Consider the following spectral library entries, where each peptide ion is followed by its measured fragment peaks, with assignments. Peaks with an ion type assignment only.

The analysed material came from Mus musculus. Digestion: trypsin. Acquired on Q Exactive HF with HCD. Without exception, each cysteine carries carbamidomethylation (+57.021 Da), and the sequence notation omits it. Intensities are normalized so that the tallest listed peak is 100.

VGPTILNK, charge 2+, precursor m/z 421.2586
(127.086, 14) <GP-CO internal>
(129.102, 100) <a2>
(130.086, 20) <y1-NH3>
(147.112, 31) <y1>
(155.081, 10) <GP internal>
(157.096, 19) <b2>
(171.112, 27) <PT-CO internal>
(181.096, 10) <PT-H2O internal>
(187.143, 6) <TI-CO internal>
(199.107, 20) <PT internal>
(215.138, 7) <TI internal>
(227.175, 4) <IL internal>
(228.133, 7) <LN internal>
(238.118, 8) <GPT-H2O internal>
(244.128, 7) <y2-NH3>
(256.128, 9) <GPT internal>
(261.155, 29) <y2>
(294.180, 11) <PTI-H2O internal>
(312.191, 12) <PTI internal>
(341.218, 7) <ILN internal>
(343.215, 25) <y6 2+>
(369.213, 6) <GPTI internal>
(374.239, 30) <y3>
(487.324, 19) <y4>
(588.369, 32) <y5>
(685.426, 13) <y6>
(742.444, 26) <y7>
Probability: 0.99

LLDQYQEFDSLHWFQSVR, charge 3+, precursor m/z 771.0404
(120.081, 40) <imm. F>
(136.075, 42) <imm. Y>
(159.091, 12) <imm. W>
(173.128, 8) <SL-CO internal>
(175.118, 30) <y1>
(183.112, 7) <SL-H2O internal>
(199.180, 100) <a2>
(201.123, 10) <SL internal>
(227.175, 32) <b2>
(229.118, 9) <LD internal>
(244.092, 49) <DQ internal>
(258.109, 11) <QE internal>
(274.186, 5) <y2>
(292.129, 21) <QY internal>
(342.201, 13) <b3>
(357.175, 12) <LDQ internal>
(361.219, 14) <y3>
(403.159, 8) <YQE-H2O internal>
(407.155, 11) <DQY internal>
(421.171, 8) <YQE internal>
(480.247, 12) <y7 2+>
(489.277, 16) <y4>
(580.303, 5) <y9 2+>
(636.345, 44) <y5>
(637.815, 6) <y10 2+>
(711.350, 13) <y11 2+>
(766.860, 8) <y12-H2O 2+>
(775.865, 12) <y12 2+>
(822.422, 66) <y6>
(830.896, 9) <y13-H2O 2+>
(831.389, 23) <y13-NH3 2+>
(921.433, 14) <y14 2+>
(959.483, 56) <y7>
(976.948, 7) <y15-NH3 2+>
(1042.971, 5) <y16 2+>
(1043.479, 9) <y16 2+ iso1>
(1072.571, 14) <y8>
(1159.592, 22) <y9>
(1274.619, 20) <y10>
(1421.687, 23) <y11>
(1550.732, 17) <y12>
Probability: 0.99

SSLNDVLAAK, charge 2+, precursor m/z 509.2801
(129.102, 100) <y1-H2O>
(130.086, 50) <y1-NH3>
(147.076, 74) <a2>
(147.112, 76) <y1>
(157.060, 14) <b2-H2O>
(175.071, 46) <b2>
(185.128, 11) <LA internal>
(187.107, 11) <DV-CO internal>
(200.139, 13) <y2-H2O>
(201.123, 32) <y2-NH3>
(213.158, 12) <VL internal>
(215.102, 11) <DV internal>
(218.149, 55) <y2>
(228.134, 15) <LN internal>
(230.076, 31) <ND internal>
(270.144, 27) <b3-H2O>
(289.186, 69) <y3>
(328.187, 17) <DVL internal>
(329.145, 54) <NDV internal>
(343.159, 17) <LND internal>
(399.221, 9) <DVLA internal>
(402.270, 56) <y4>
(442.227, 26) <LNDV internal>
(501.338, 33) <y5>
(616.365, 38) <y6>
(713.383, 15) <y7-NH3>
(730.408, 89) <y7>
(843.493, 29) <y8>
Probability: 0.99

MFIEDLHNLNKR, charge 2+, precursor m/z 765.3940
(120.081, 32) <imm. F>
(175.119, 57) <y1>
(243.134, 5) <IE internal>
(251.121, 100) <a2>
(251.149, 6) <LH internal>
(279.115, 87) <b2>
(303.213, 5) <y2>
(358.159, 19) <IED internal>
(391.222, 7) <y6 2+>
(392.199, 7) <b3>
(417.252, 5) <y3>
(447.768, 5) <y7 2+>
(505.288, 5) <y8 2+>
(569.801, 5) <y9 2+>
(626.344, 22) <y10 2+>
(636.267, 7) <b5>
(644.379, 34) <y5>
(756.883, 5) <precursor-NH3 2+>
(781.442, 45) <y6>
(894.526, 29) <y7>
(1009.556, 30) <y8>
(1138.586, 45) <y9>
(1251.686, 26) <y10>
Probability: 0.99